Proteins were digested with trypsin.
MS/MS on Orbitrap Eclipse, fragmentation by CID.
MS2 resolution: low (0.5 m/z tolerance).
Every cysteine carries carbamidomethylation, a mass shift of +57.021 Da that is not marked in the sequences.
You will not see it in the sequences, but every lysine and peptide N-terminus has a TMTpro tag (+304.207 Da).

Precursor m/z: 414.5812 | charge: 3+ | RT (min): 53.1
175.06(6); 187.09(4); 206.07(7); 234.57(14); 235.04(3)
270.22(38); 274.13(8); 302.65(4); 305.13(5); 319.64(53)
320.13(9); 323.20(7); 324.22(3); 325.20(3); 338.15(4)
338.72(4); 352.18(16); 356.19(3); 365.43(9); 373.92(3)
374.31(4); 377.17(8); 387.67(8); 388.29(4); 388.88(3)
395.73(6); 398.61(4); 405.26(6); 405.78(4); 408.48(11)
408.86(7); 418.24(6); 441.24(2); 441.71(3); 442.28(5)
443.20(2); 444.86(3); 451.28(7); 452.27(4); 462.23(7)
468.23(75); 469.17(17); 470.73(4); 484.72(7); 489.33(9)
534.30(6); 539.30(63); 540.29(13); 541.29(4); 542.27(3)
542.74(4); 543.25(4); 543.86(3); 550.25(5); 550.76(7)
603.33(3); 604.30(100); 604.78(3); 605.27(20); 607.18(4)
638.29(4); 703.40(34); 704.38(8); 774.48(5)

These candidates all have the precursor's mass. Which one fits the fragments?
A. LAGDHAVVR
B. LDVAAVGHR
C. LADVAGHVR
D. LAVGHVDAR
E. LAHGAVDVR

Select C (LADVAGHVR).

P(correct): 99%
Identified fragments: 175.06 -> y1, 234.57 -> y4++, 270.22 -> y5++, 274.13 -> y2, 319.64 -> y6++, 352.18 -> b4++, 377.17 -> y7++, 408.48 -> precursor-H2O+++, 418.24 -> b1, 468.23 -> y4, 469.17 -> y4 13C, 484.72 -> b7++, 489.33 -> b2, 534.30 -> b8++, 539.30 -> y5, 540.29 -> y5 13C, 604.30 -> b3, 638.29 -> y6, 703.40 -> b4, 704.38 -> b4 13C, 774.48 -> b5